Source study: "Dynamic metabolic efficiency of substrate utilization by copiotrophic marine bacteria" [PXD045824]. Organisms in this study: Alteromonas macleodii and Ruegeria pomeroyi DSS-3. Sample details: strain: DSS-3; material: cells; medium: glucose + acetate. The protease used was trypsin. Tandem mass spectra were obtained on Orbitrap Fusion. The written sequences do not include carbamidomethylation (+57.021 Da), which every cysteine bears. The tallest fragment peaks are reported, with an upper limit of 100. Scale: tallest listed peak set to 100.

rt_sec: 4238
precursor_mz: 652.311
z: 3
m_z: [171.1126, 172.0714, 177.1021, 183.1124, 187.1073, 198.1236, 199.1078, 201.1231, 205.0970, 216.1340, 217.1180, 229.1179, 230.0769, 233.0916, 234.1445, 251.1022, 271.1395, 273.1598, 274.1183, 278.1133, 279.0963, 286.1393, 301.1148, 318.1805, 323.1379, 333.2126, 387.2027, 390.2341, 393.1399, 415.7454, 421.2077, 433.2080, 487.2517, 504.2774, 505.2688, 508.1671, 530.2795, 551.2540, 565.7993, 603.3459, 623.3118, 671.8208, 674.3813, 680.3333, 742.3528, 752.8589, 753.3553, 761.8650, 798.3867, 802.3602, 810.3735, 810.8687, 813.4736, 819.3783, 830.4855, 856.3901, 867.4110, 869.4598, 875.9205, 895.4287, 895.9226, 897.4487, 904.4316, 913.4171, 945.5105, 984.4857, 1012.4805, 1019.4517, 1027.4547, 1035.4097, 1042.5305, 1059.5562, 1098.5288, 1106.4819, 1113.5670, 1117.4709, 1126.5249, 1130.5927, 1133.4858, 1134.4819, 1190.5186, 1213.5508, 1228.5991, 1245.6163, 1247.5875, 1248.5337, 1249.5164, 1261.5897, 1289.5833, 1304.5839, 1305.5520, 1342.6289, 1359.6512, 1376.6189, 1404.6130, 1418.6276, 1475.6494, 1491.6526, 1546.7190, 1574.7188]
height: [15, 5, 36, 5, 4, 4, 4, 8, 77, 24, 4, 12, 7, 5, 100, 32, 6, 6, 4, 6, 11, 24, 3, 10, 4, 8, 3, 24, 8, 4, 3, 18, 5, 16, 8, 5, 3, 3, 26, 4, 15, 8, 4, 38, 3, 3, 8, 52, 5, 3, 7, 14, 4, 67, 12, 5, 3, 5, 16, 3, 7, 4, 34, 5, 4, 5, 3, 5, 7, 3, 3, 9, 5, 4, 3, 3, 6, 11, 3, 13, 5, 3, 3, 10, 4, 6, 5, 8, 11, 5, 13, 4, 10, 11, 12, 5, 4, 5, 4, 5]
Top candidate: FGLDYNDANDRAVNGVSK (prob. 99%)
Modified residues: none | Calculated monoisotopic mass: 1953.9181 Da | Share of listed intensity explained: 77% | Bond coverage: 16 of 17 | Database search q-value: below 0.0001 | Precursor neutral mass: 1953.911 Da
What each peak is: 234.1445 y2+, 333.2126 y3+, 390.2341 y4+, 504.2774 y5+, 603.3459 y6+, 674.3813 y7+, 830.4855 y8+, 415.7454 y8++, 945.5105 y9+, 1059.5562 y10+, 530.2795 y10++, 1130.5927 y11+, 565.7993 y11++, 1245.6163 y12+, 623.3118 y12++, 1359.6512 y13+, 680.3333 y13++, 761.8650 y14++, 819.3783 y15++, 875.9205 y16++, 904.4316 y17++, 205.0970 b2+, 318.1805 b3+, 433.2080 b4+, 216.1340 y2-H2O+, 217.1180 y2-NH3+, 187.1073 y4-NH3++, 487.2517 y5-NH3+, 1042.5305 y10-NH3+, 1113.5670 y11-NH3+, 1228.5991 y12-NH3+, 1342.6289 y13-NH3+, 671.8208 y13-NH3++, 752.8589 y14-H2O++, 753.3553 y14-NH3++, 810.3735 y15-H2O++, 810.8687 y15-NH3++, 867.4110 y16-NH3++, 895.4287 y17-H2O++, 177.1021 a2+, 171.1126 internal GL, 172.0714 internal NG, 201.1231 internal LD-CO, 229.1179 internal LD, 230.0769 internal ND, 251.1022 internal DY-CO, 271.1395 internal VNG, 278.1133 internal YN, 279.0963 internal DY, 286.1393 internal GLD, 301.1148 internal NDA, 393.1399 internal DYN, 508.1671 internal DYND